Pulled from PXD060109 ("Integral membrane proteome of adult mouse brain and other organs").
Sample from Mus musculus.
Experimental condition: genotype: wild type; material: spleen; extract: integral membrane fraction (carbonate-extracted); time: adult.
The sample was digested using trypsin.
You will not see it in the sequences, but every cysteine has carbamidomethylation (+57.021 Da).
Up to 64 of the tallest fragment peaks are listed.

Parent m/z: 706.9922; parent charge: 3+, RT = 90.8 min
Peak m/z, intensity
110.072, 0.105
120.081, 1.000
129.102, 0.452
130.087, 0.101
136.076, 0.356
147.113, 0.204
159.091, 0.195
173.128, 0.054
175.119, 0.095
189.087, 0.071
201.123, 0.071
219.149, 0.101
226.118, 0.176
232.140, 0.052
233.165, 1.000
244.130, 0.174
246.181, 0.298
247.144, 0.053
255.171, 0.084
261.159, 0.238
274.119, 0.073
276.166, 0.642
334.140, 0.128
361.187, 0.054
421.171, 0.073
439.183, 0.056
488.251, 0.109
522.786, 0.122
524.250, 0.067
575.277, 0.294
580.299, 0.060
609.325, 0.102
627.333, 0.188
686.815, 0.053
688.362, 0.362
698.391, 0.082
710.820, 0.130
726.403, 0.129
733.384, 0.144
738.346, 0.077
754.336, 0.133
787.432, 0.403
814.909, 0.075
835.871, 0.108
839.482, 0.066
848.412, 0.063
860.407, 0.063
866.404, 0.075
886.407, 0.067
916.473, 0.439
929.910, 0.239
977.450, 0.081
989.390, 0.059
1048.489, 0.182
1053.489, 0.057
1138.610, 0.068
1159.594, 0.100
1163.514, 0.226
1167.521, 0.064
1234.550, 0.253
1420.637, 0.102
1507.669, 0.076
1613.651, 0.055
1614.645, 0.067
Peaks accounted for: 120.081 immonium F | 129.102 y1-H2O | 130.087 y1-NH3 | 136.076 immonium Y | 147.113 y1 | 159.091 immonium W | 173.128 internal IS-CO | 189.087 internal ST | 201.123 internal IS | 233.165 a2 | 246.181 y2 | 261.159 b2 | 274.119 internal SW | 439.183 internal STYS | 710.820 y12²⁺ | 733.384 y6 | 754.336 y13²⁺ | 835.871 y14²⁺ | 848.412 y7 | 929.910 y16²⁺ | 977.450 y8 | 1048.489 y9 | 1163.514 y10 | 1234.550 y11 | 1420.637 y12 | 1507.669 y13
Hits:
- FISTYSWADAEDERSDVK (prob. 99%)
Monoisotopic mass: 2117.9542 Da | Precursor error: +0.3 ppm | Explained intensity: 54% | Protein: Inositol 1,4,5-triphosphate receptor associated 2 (Irag2, Q60664) | Order not shown by the fragments: F1-I2, S3-T4, E13-D16